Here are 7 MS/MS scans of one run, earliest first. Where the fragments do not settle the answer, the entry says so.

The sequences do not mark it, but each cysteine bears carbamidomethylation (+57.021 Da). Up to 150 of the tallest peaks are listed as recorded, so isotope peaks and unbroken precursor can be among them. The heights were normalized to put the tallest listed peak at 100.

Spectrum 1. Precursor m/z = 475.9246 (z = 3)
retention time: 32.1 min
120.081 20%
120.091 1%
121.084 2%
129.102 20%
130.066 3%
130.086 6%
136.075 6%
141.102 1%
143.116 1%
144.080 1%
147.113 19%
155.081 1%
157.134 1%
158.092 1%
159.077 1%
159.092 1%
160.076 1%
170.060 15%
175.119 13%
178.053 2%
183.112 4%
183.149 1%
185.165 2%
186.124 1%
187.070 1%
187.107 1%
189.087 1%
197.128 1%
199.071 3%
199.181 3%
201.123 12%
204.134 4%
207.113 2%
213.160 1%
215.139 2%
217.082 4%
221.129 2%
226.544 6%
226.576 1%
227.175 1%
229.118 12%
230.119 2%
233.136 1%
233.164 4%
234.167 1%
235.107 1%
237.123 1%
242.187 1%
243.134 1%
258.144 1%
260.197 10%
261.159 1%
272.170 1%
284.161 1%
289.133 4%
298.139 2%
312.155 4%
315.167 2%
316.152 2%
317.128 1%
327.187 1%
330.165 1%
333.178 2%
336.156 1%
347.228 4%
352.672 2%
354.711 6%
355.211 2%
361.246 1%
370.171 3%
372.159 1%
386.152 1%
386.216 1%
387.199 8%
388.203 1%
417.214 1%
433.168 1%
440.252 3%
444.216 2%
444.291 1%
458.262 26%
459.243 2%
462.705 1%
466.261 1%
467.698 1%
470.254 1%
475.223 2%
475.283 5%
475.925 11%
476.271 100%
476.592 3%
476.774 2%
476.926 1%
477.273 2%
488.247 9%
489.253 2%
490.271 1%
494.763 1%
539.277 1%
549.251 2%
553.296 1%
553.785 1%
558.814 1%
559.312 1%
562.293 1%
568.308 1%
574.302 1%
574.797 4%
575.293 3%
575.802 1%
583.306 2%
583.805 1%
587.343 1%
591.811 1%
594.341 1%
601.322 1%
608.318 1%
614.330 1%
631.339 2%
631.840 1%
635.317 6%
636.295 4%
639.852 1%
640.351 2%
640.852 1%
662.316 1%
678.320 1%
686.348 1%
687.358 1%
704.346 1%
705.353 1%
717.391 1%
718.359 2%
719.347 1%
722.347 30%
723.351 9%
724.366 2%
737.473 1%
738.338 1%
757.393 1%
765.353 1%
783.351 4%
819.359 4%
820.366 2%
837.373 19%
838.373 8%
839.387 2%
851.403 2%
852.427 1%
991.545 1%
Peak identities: no ion series assigned
Candidates, best first: none found
Part of the spectrum fits: IDSFTPDR (2+), giving y1 175.119, b2 229.118, b3 316.152, y3 387.199, y4 488.247, y5 635.317, y6 722.347, y7 837.373

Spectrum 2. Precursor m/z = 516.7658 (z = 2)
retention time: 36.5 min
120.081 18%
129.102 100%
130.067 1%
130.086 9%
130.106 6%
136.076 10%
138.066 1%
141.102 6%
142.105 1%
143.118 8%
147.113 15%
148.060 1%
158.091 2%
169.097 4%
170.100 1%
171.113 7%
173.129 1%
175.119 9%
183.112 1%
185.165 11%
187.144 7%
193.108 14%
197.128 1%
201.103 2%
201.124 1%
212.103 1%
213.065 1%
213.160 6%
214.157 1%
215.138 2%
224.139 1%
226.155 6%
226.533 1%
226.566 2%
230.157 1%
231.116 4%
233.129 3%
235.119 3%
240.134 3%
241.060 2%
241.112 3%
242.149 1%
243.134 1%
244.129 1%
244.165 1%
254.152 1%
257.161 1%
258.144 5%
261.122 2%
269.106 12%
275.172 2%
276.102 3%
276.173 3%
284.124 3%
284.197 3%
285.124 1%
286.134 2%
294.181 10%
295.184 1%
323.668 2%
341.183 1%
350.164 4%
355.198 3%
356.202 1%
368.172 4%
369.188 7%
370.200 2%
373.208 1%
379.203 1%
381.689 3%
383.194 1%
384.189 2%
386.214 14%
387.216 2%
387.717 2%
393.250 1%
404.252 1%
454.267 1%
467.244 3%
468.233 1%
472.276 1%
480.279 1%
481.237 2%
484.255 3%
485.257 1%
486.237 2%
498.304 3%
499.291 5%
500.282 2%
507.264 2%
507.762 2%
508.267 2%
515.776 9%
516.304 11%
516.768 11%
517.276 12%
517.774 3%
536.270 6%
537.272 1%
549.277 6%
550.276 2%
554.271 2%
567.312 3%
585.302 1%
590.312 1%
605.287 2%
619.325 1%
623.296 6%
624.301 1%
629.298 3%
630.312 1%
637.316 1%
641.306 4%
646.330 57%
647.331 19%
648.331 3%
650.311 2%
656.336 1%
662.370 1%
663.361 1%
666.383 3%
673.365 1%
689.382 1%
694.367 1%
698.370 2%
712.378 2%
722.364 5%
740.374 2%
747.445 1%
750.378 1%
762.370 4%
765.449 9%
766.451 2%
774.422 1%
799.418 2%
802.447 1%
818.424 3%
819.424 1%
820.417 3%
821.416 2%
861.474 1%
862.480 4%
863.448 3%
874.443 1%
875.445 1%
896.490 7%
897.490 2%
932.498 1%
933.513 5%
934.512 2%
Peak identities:
120.081 immonium F
136.076 immonium Y
158.091 y1-NH3
175.119 y1
231.116 a2
323.668 y5++
369.188 b3-H2O
379.203 y6-NH3++
386.214 y3
387.216 y3 isotope
387.717 y6++
484.255 b4
485.257 b4 isotope
516.768 precursor++
549.277 y4
550.276 y4 isotope
646.330 y5
647.331 y5 isotope
648.331 y5 2nd isotope
774.422 y6
Candidates, best first:
  [-17.0265]-QFKPYPNR: more likely than not

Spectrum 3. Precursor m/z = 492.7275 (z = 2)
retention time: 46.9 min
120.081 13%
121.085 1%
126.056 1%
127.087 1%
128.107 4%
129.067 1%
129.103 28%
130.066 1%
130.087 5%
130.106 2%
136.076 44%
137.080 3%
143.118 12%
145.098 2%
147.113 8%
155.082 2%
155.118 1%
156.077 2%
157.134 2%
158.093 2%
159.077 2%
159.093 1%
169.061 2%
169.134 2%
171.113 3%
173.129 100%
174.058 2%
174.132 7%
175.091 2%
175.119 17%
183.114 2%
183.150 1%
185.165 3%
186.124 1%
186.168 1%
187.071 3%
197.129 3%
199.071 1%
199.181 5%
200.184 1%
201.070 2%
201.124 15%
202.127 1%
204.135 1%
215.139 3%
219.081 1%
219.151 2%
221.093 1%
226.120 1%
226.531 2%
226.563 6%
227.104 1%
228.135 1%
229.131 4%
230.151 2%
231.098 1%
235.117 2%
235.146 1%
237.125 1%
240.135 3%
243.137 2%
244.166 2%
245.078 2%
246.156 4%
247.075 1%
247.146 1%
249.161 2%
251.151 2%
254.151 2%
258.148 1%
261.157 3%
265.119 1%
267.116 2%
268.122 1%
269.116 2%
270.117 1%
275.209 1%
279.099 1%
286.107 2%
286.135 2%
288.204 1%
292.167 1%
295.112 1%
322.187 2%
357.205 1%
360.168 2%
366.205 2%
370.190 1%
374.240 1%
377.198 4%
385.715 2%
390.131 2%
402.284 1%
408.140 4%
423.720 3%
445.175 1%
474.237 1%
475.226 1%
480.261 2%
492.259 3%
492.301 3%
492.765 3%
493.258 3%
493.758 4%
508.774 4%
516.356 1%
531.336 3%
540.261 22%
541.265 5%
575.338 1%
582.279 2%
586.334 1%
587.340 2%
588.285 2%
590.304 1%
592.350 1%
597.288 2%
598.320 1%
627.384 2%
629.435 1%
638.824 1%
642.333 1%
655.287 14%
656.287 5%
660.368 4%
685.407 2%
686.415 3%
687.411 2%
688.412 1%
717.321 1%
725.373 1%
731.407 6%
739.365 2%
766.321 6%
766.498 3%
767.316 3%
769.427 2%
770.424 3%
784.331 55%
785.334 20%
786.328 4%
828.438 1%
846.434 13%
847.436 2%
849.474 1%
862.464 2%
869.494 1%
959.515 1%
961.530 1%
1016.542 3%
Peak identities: no ion series assigned
Candidates, best first: none found
Part of the spectrum fits: EGLYGIDAEEVKR (3+), giving y1 175.119, b2 187.071, y3 402.284, y5 660.368, y6 731.407, y7 846.434, y8 959.515, y9 1016.542

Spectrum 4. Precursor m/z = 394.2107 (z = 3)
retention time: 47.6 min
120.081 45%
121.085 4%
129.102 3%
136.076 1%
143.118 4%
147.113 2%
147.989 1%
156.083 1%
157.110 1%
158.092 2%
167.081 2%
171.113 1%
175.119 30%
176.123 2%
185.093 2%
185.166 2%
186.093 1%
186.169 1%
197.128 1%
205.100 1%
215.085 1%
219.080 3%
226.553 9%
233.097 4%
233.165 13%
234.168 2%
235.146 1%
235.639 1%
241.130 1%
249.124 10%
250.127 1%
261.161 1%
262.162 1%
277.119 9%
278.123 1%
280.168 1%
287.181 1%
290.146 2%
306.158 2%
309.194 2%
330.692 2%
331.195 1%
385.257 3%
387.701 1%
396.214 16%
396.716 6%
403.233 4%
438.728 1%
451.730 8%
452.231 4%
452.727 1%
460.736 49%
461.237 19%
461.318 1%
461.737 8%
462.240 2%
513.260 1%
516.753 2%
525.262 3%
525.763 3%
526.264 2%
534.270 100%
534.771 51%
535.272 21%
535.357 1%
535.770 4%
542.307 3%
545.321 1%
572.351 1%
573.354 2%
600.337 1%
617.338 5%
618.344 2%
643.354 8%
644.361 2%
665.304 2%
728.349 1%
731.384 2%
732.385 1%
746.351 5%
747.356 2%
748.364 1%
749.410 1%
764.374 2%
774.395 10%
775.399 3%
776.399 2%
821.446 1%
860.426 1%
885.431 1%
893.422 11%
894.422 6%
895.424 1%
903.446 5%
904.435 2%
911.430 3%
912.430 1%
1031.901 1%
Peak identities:
120.081 immonium F
121.085 immonium F isotope
157.110 y1-H2O
158.092 y1-NH3
175.119 y1
176.123 y1 isotope
205.100 internal MT-CO
215.085 internal MT-H2O
233.097 internal MT
233.165 a2
234.168 a2 isotope
249.124 internal FE-CO
250.127 internal FE-CO isotope
261.161 b2
277.119 internal FE
278.123 internal FE isotope
280.168 y4++
290.146 y2
330.692 y5++
331.195 y5++ isotope
387.701 y6-NH3++
396.214 y6++
396.716 y6++ isotope
403.233 y3
451.730 y7-H2O++
452.231 y7-H2O++ isotope
460.736 y7++
461.237 y7++ isotope
461.737 y7++ 2nd isotope
462.240 y7++ 3rd isotope
525.262 y8-H2O++
525.763 y8-H2O++ isotope
526.264 y8-H2O++ 2nd isotope
534.270 y8++
534.771 y8++ isotope
535.272 y8++ 2nd isotope
535.770 y8++ 3rd isotope
542.307 y4-NH3
643.354 y5-NH3
644.361 y5-NH3 isotope
774.395 y6-NH3
775.399 y6-NH3 isotope
776.399 y6-NH3 2nd isotope
Candidates, best first:
  IFEMTRLDR: almost certain

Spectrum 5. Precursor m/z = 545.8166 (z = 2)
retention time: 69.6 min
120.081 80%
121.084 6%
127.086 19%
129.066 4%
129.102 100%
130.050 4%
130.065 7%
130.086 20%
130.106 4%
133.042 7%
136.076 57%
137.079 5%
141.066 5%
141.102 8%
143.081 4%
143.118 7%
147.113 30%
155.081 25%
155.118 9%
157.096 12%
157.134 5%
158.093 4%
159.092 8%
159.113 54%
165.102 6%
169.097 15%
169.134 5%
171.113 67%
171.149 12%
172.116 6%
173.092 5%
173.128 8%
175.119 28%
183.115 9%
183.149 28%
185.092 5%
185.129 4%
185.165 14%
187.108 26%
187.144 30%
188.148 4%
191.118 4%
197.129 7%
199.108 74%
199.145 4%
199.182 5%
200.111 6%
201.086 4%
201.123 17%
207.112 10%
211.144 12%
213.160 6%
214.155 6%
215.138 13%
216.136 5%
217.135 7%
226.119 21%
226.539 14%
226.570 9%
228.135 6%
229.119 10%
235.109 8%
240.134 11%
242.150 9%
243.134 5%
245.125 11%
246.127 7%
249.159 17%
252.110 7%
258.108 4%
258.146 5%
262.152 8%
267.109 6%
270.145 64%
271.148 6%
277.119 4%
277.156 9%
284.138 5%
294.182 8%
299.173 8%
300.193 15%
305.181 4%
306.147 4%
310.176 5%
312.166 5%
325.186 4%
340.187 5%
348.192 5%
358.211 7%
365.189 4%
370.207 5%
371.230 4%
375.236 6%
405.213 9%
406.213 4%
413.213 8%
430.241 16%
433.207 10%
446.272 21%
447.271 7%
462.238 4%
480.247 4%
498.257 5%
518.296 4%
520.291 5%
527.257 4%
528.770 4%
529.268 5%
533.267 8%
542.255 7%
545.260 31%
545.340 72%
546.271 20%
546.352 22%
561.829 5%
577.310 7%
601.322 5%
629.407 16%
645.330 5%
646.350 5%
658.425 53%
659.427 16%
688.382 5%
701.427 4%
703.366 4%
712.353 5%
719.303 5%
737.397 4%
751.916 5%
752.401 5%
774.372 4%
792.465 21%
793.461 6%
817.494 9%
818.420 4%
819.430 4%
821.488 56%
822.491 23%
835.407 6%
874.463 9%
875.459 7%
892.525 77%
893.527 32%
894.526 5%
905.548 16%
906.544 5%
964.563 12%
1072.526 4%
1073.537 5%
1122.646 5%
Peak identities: no ion series assigned
Candidates, best first: no confident match

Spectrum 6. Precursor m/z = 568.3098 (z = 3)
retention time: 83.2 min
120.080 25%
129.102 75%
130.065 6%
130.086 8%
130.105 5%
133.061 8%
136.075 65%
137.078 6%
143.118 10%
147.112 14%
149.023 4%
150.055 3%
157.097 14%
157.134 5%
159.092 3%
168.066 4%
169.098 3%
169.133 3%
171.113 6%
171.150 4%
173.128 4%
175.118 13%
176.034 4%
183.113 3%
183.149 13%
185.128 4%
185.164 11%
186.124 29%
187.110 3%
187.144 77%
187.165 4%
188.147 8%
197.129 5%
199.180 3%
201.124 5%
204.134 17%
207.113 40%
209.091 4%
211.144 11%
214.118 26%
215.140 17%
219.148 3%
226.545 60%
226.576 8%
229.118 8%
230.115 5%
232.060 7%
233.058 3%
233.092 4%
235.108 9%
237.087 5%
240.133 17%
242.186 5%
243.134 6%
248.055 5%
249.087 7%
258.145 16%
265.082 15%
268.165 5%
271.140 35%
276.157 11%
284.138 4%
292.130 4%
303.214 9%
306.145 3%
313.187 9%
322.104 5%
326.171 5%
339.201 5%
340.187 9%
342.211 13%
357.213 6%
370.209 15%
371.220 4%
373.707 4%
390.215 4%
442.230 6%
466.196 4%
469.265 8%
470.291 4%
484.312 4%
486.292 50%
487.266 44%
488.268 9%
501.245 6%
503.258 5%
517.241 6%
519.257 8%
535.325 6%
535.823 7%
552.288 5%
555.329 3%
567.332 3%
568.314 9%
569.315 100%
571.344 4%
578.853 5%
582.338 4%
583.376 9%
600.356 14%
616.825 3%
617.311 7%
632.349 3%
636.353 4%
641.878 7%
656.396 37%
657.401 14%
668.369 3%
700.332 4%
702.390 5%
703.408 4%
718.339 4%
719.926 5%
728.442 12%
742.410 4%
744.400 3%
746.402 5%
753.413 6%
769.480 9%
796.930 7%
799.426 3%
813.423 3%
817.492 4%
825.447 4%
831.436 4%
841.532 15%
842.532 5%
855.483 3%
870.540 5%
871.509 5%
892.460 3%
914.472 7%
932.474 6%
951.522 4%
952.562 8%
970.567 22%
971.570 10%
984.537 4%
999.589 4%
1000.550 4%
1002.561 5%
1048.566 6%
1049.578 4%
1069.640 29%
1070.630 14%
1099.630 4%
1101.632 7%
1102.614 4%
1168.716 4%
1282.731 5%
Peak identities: no ion series assigned
Candidates, best first: no reliable match
Part of the spectrum fits: TIEKVMETLGLPIEK (3+), giving y1 147.112, b2 215.140, y2 276.157, y4 486.292, b5 571.344, y6 656.396, b6 702.390, y7 769.480, b8 932.474

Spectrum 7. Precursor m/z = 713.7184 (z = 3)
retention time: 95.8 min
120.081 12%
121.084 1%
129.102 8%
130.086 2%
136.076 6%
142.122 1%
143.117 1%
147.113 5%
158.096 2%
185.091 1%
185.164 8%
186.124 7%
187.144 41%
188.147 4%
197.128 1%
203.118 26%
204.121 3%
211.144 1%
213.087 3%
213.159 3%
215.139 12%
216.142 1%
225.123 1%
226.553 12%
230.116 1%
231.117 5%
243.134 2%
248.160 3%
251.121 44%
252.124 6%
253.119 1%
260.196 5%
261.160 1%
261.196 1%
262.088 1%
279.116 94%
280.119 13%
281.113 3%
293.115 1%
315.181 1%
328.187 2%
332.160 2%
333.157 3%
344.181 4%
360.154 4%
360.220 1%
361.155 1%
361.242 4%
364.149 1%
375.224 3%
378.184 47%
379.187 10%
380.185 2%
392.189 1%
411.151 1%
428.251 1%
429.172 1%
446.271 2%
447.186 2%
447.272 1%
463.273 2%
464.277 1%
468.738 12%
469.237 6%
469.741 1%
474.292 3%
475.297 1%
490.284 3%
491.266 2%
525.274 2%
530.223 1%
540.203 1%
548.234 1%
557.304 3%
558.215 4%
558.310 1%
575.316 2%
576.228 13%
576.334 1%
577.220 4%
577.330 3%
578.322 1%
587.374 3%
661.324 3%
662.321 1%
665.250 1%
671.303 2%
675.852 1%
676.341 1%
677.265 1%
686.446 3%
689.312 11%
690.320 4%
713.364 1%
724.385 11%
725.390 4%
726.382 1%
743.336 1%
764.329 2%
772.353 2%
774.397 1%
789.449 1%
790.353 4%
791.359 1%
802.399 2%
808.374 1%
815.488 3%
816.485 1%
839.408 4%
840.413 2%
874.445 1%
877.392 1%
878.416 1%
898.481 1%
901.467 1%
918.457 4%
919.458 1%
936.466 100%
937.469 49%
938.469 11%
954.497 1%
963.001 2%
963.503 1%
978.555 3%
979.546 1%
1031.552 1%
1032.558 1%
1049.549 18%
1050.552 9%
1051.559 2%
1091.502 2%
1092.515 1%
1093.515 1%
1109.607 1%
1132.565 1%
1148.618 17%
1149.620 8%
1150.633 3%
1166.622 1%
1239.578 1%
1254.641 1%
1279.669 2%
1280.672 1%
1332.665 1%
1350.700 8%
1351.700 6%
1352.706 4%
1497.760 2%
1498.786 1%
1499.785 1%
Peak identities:
120.081 immonium F
121.084 immonium F isotope
129.102 y1-H2O
130.086 y1-NH3
136.076 immonium Y
147.113 y1
187.144 a2
188.147 a2 isotope
197.128 b2-H2O
215.139 b2
216.142 b2 isotope
260.196 y2
328.187 internal IVD
332.160 internal FPS
344.181 b3
375.224 y3
428.251 internal ELGK
474.292 y4
475.297 y4 isotope
587.374 y5
675.852 y12++
686.446 y6
789.449 b7
815.488 y7
816.485 y7 isotope
874.445 b16-NH3++
898.481 y16++
954.497 y17-NH3++
963.001 y17++
963.503 y17++ isotope
978.555 y8
1166.622 y10
1350.700 y12
1351.700 y12 isotope
1352.706 y12 2nd isotope
1497.760 y13
Candidates, best first:
  TIELGKFPSGMYEVIVDIK: highly likely
  TIELGKFPAGM[+15.9949]YEVIVDIK: less likely
The fragments do not clearly separate these candidates.

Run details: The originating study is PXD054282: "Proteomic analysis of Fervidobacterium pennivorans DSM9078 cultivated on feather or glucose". The sample was sourced from Fervidobacterium pennivorans DSM 9078. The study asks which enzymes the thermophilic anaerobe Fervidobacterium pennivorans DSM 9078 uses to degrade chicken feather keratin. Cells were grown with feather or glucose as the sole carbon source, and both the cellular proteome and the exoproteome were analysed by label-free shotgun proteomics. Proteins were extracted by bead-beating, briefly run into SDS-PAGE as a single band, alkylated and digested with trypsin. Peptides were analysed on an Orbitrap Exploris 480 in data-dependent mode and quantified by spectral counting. The sample: strain: DSM 9078; genome: CP003260. For digestion, trypsin was used. The measurements were made on Orbitrap Exploris 480.